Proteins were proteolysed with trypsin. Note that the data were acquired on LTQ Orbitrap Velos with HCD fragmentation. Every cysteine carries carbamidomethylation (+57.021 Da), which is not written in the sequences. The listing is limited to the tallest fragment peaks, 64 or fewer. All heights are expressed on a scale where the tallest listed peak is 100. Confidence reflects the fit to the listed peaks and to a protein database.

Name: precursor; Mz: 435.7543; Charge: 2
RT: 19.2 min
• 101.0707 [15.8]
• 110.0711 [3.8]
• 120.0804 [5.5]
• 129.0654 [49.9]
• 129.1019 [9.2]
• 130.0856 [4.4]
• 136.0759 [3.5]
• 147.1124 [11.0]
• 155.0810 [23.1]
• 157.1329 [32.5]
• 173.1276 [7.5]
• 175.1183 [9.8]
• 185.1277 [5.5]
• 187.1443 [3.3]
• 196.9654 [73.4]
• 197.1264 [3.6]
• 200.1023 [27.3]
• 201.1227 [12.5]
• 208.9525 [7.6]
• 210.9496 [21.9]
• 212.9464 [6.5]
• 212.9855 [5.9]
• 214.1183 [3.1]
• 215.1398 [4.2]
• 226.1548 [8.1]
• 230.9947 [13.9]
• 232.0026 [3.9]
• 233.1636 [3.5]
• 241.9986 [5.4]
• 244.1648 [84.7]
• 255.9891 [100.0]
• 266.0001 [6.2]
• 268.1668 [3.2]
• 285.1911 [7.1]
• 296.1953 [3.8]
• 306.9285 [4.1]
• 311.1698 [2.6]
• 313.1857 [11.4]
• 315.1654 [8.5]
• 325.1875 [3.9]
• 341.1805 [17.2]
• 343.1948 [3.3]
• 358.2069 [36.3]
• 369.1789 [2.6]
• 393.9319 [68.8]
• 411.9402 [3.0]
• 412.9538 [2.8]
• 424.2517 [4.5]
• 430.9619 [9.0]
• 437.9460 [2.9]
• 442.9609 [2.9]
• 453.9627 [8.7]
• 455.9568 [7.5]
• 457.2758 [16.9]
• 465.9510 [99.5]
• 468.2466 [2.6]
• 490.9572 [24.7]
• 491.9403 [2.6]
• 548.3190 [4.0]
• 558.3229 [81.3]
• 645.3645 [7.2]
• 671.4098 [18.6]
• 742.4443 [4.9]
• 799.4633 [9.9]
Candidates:
1) AGAITVNPK 99%
Formula: C38H67N11O12 | Theoretical neutral mass: 869.4971 Da | Intensity explained: 40% | Backbone bonds with an ion: 8 of 8 | Order not shown by the fragments: none
Ions assigned:
147.1124,y1
244.1648,y2
358.2069,y3
457.2758,y4
558.3229,y5
671.4098,y6
742.4443,y7
799.4633,y8
129.0654,b2
200.1023,b3
313.1857,b4
129.1019,y1-H2O
130.0856,y1-NH3
226.1548,y2-H2O
341.1805,y3-NH3
101.0707,a2
285.1911,a4
311.1698,internal VNP
315.1654,internal TVN
343.1948,internal GAIT